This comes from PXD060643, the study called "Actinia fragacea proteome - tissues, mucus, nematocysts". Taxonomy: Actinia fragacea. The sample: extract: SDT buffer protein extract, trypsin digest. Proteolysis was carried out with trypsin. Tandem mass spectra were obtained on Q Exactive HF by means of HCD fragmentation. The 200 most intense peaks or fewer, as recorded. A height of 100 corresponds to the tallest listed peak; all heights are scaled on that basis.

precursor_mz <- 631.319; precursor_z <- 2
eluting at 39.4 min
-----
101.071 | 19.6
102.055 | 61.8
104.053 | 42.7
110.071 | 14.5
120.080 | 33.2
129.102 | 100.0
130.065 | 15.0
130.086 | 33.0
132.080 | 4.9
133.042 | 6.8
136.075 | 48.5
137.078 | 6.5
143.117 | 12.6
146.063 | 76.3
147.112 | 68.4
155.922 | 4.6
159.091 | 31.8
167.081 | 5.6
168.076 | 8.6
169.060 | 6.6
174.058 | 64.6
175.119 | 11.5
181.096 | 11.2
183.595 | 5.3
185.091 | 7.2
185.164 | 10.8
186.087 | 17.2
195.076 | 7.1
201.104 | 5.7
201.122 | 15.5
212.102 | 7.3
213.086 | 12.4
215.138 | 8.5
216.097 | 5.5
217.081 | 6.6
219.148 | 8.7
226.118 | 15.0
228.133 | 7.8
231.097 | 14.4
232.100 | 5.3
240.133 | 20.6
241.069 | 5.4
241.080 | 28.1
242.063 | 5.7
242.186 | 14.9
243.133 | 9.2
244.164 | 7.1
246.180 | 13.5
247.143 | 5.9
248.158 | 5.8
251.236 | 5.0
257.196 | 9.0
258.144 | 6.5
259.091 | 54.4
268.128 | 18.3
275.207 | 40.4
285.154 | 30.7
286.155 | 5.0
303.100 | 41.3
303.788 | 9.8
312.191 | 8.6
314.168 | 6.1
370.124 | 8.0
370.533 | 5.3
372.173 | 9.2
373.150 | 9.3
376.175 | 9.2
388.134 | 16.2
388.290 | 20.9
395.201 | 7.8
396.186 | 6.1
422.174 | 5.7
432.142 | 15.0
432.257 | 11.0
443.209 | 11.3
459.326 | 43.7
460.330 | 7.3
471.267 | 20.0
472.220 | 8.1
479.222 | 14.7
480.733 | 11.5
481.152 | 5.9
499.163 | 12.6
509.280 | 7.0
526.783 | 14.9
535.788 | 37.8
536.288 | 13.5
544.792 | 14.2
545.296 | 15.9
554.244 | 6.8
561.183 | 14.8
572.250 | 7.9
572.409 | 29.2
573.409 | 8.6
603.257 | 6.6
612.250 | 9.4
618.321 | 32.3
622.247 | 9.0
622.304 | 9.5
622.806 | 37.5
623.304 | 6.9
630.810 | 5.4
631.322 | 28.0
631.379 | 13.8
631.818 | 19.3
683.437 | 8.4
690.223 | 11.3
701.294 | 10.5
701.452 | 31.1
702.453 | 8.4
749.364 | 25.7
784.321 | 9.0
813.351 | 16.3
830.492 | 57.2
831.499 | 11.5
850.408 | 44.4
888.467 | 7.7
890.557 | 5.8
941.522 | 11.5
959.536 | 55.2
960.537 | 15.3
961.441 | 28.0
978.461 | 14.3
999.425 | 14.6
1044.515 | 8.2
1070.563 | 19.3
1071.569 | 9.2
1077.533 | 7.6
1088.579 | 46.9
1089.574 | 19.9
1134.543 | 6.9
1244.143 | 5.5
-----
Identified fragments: 147.11 [y_1+ +K]; 275.21 [y_2+ +K]; 388.29 [y_3+ +L]; 459.33 [y_4+ +A]; 572.41 [y_5+ +I]; 701.45 [y_6+ +E]; 830.49 [y_7+ +E]; 959.54 [y_8+ +E]; 1088.58 [y_9+ +E]; 544.79 [y_9++]; 174.06 [b_1+ +(+42.01)-M]; 303.10 [b_2+ +E]; 432.14 [b_3+ +E]; 561.18 [b_4+ +E]; 690.22 [b_5+ +E]; 129.10 [y_1-H2O+]; 130.09 [y_1-NH3+]; 257.20 [y_2-H2O+]; 683.44 [y_6-H2O+]; 941.52 [y_8-H2O+]; 471.27 [y_8-H2O++]; 1070.56 [y_9-H2O+]; 535.79 [y_9-H2O++]; 146.06 [a_1+]; 622.81 [precursor-NH3++]; 631.32 [precursor++]; 215.14 [internal EI-CO]; 231.10 [internal EE-CO]; 241.08 [internal EE-H2O]; 242.19 [internal LK]; 243.13 [internal EI]; 259.09 [internal EE]; 314.17 [internal EIA]; 370.12 [internal EEE-H2O]; 372.17 [internal EEI]; 388.13 [internal EEE]; 443.21 [internal EEIA]; 102.06 [imm(E)]; 104.05 [imm(M)]; 232.10 [internal EE-CO iso1]; 460.33 [y_4+ iso1]; 536.29 [y_9-H2O++ iso1]; 545.30 [y_9++ iso1]; 573.41 [y_5+ iso1]; 623.30 [precursor-NH3++ iso1]; 631.82 [precursor++ iso1]; 702.45 [y_6+ iso1]; 831.50 [y_7+ iso1]; 960.54 [y_8+ iso1]; 1071.57 [y_9-H2O+ iso1]; 1089.57 [y_9+ iso1]
Peptide call: (+42.01)-MEEEEIALKK
Estimated confidence: 99%
Also possible: none close
PTMs: acetylation on the N-terminus
Protein match: Microtubule-associated protein 1B-like (LOC116297751, A0A6P8IAZ9)
Residues: 1-10
Measured neutral mass: 1260.623 Da
Order taken from the database: none